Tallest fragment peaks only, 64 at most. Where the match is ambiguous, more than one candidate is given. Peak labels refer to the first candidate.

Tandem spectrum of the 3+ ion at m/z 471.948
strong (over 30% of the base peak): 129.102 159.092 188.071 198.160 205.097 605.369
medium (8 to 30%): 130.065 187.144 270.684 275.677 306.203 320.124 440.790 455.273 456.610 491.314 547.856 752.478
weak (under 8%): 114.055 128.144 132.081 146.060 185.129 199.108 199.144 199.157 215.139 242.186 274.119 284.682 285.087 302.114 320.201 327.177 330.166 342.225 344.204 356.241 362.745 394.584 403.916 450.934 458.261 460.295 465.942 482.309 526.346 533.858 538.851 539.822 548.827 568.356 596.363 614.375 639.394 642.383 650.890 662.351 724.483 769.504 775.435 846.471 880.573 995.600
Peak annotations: 114.06 (b1), 159.09 (imm W), 185.13 (LA internal), 187.14 (TI-CO internal), 205.10 (y1), 215.14 (TI internal), 242.19 (KL internal), 275.68 (b5-H2O 2+), 284.68 (b5 2+), 302.11 (y2-H2O), 320.12 (y2), 320.20 (b6 2+), 327.18 (b3), 330.17 (TID internal), 342.23 (GRK internal), 440.79 (b8 2+), 455.27 (b4), 458.26 (KTID internal), 465.94 (prec-H2O 3+), 482.31 (b9-H2O 2+), 491.31 (b9 2+), 538.85 (b10-H2O 2+), 547.86 (b10 2+), 568.36 (b5), 596.36 (b11-H2O 2+), 605.37 (b11 2+), 639.39 (b6), 642.38 (y11-NH3 2+), 650.89 (y11 2+), 662.35 (y5), 724.48 (a7), 752.48 (b7), 775.44 (y6), 846.47 (y7), 880.57 (b8)
Sequence: [Acetyl]-AGRKLALKTIDW
Match confidence: very strong
Bonds covered: 10 of 11 | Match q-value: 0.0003 | Protein match: ATP synthase peripheral stalk subunit d, mitochondrial (Atp5pd, Q9DCX2) | Neutral mass: 1412.822 Da

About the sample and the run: The sample was taken from Mus musculus. The peptides were measured without protease digestion. Ions fragmented via HCD.